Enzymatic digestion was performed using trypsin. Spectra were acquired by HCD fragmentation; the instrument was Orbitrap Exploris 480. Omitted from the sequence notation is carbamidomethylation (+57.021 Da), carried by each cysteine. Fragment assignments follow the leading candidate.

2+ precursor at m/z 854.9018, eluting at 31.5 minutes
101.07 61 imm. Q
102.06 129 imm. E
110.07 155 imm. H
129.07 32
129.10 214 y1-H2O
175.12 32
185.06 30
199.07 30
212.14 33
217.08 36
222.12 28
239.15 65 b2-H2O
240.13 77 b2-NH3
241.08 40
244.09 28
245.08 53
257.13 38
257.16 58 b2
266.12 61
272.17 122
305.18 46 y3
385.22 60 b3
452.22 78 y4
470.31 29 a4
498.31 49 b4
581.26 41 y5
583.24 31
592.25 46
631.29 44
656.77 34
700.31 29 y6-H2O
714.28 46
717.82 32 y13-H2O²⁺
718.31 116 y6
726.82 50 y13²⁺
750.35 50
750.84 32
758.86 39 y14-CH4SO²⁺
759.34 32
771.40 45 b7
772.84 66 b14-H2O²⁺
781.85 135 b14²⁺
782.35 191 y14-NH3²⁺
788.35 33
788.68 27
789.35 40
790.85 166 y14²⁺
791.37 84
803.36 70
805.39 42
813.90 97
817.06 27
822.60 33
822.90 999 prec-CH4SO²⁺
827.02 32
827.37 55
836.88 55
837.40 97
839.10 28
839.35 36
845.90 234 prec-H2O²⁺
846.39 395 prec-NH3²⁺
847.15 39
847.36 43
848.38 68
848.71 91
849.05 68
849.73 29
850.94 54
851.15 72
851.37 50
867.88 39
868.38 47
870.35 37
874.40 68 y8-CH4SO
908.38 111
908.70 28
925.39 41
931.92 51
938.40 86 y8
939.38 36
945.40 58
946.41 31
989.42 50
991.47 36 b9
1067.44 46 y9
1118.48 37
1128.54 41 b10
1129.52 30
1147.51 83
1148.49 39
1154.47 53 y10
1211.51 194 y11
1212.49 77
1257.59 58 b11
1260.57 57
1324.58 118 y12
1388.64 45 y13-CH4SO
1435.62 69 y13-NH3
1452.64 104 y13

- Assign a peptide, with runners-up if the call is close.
  KQQLGSEGYHEM[Oxidation]GTK
How sure: 0.99

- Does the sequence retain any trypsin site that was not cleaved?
  The peptide has 1, after K1.

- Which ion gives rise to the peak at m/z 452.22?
  The peak at m/z 452.22 is assigned to y4, which represents the last 4 residues (MGTK), charge 1+.